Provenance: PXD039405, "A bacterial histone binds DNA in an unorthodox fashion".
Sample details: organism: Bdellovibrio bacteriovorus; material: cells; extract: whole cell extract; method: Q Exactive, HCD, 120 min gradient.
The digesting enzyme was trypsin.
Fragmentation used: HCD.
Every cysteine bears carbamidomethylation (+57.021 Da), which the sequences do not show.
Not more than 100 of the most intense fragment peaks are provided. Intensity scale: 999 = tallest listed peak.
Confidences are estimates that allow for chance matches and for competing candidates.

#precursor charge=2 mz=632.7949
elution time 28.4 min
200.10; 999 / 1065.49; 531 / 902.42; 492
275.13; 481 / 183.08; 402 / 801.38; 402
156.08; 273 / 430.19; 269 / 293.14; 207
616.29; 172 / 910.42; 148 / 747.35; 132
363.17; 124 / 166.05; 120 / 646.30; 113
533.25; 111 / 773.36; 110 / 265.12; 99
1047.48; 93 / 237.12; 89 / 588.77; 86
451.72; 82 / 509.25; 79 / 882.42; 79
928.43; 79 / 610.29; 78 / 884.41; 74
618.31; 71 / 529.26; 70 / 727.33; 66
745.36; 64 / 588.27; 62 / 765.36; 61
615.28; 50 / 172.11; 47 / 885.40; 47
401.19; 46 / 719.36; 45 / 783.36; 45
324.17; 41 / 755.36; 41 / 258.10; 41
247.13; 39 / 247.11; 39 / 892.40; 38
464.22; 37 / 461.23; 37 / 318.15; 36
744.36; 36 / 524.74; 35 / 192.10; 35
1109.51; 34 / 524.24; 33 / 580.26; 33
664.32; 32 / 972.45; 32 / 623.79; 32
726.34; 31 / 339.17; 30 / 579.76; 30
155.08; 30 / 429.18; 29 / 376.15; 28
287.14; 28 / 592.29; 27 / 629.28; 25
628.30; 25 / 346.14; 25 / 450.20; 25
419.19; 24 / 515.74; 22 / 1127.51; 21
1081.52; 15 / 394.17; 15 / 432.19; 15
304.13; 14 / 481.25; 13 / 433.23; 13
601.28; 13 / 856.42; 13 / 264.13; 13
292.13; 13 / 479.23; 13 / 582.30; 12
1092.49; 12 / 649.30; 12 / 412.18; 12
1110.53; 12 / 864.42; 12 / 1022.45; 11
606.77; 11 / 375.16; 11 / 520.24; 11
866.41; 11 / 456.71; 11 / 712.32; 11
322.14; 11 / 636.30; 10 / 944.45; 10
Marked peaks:
  200.10 b2
  1065.49 y9
  902.42 y8
  275.13 y2-H2O
  183.08 b2-NH3
  801.38 y7
  156.08 y1
  430.19 y3
  293.14 y2
  616.29 y5
  363.17 b3
  533.25 y9++
  265.12 int. YT
  1047.48 y9-H2O
  237.12 int. YT-CO
  588.77 y10-NH3++
  451.72 y8++
  884.41 y8-H2O
  529.26 y4
  727.33 y6-NH3
  588.27 y10-H2O++
  172.11 a2
  885.40 y8-NH3
  401.19 y7++
  783.36 y7-H2O
  324.17 int. SVH
  247.11 int. YT-H2O
  464.22 b4
  461.23 int. SVHH
  744.36 y6
  524.74 y9-H2O++ isotope
  1109.51 b10
  524.24 y9-H2O++
  972.45 b9
  623.79 prec-H2O++
  726.34 y6-H2O
  287.14 int. TGQ
  346.14 b3-NH3
  450.20 int. QYTG
  1081.52 a10
  304.13 int. YTG-H2O
  264.13 int. QY-CO
  292.13 int. QY
  1092.49 b10-NH3
  649.30 b6
  412.18 y3-H2O
  322.14 int. YTG
Leading candidate: AQYTGQSVHHH
Conf.: confident, 99%
Mods: none | Molecular formula: C54H77N19O17 | Theoretical neutral mass: 1263.5745 Da | Error: +0.6 ppm | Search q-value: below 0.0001 | Observed mass: 1263.575 Da | Stretches of unproven order: A1-Q2